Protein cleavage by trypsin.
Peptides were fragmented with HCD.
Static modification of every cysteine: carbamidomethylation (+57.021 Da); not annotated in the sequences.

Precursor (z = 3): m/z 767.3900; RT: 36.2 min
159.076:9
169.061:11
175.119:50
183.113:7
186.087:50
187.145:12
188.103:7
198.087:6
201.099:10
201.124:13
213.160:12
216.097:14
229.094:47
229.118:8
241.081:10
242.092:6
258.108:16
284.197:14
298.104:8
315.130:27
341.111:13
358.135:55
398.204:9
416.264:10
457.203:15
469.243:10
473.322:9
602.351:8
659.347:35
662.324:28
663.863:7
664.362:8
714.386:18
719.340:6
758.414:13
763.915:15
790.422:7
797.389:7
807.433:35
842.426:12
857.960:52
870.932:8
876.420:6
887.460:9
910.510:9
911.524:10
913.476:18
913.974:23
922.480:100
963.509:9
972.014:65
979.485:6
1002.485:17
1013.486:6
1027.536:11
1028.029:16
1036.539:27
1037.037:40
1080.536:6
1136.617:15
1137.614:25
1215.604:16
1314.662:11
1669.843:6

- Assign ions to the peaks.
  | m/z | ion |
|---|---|
| 922.480 | y15(2+) |
| 972.014 | y16(2+) |
| 358.135 | b3 |
| 857.960 | y14(2+) |
| 175.119 | y1 |
| 229.094 | b2 |
| 1037.037 | y17(2+)+i |
| 807.433 | y13(2+) |
| 1036.539 | y17(2+) |
| 913.974 | y15-17(2+) |
| 913.476 | y15-18(2+) |
| 714.386 | y11(2+) |
| 1028.029 | y17-17(2+) |
| 258.108 | internal QE |
| 457.203 | b4 |
| 763.915 | y12(2+) |
| 201.124 | internal VT |
| 341.111 | b3-17 |
| 1027.536 | y17-18(2+) |
| 201.099 | a2 |
| 963.509 | y16-17(2+) |
| 473.322 | y4 |
| 664.362 | y10(2+)+i |
| 229.118 | internal EV |
| 663.863 | y10(2+) |
| 183.113 | internal VT-18 |

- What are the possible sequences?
  (carb)-GQEVETSVTYYRLEEVAKR
Confidence in the match: secure